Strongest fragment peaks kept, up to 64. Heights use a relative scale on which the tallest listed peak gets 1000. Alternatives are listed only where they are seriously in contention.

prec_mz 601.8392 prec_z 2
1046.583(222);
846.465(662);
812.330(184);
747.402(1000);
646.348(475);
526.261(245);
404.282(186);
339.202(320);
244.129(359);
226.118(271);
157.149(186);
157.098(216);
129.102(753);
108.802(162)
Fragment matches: a_2 = 129.102, b_2 = 157.098, b_3-H2O = 226.118, b_3 = 244.129, b_4-H2O = 339.202, y_8 = 646.348, y_9 = 747.402, y_10 = 846.465, y_12 = 1046.583
Proposed peptides: {"GVSLVTGGASGLGK": 0.90}
Modified residues: none
Calculated mass: 1201.6667 Da
Mass error: -2.3 ppm
Bonds covered: 5 of 13
Order taken from the database: G1-V2, G7-K14

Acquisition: Protease: trypsin. Tandem mass spectra were obtained on Q Exactive by means of HCD fragmentation.